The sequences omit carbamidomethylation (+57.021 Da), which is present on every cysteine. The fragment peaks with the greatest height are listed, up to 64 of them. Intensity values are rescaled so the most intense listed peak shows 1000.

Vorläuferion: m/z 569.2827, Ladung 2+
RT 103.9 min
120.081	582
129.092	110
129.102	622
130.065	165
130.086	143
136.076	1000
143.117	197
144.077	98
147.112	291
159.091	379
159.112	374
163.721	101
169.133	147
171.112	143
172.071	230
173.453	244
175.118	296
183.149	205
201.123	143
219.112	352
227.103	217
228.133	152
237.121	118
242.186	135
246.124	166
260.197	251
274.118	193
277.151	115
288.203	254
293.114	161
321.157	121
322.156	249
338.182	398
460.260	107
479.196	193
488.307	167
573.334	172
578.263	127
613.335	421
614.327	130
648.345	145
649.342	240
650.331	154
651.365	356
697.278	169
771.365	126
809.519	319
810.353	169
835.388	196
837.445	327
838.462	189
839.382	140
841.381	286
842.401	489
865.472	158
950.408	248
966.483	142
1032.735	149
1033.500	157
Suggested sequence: NGEWYEVLK 99%
Elemental formula: C53H76N12O16 | Calculated monoisotopic mass: 1136.5502 Da | Share of listed intensity explained: 30% | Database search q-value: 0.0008 | Protein: HEAT repeat-containing protein 1 (HEATR1, Q9H583) | Location: 569-577 | Species: Homo sapiens | Residues whose order the peaks leave open: N1-G2, E6-V7
Interpreted peaks:
mz,ion
129.102,y1-H2O
130.086,y1-NH3
136.076,immonium Y
144.077,a2
147.112,y1
159.091,immonium W
172.071,b2
242.186,y2-H2O
260.197,y2
488.307,y4
651.365,y5
837.445,y6
966.483,y7

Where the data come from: Organism(s): Homo sapiens. Recorded for this sample: strain: HEK293T; material: cells; genotype: 3x-FLAG-viperin overexpression; treatment: anti-FLAG pull-down; extract: anti-FLAG immunoprecipitation. Proteins were cut into peptides with trypsin. Fragmentation was carried out by HCD, with Orbitrap Fusion as the instrument.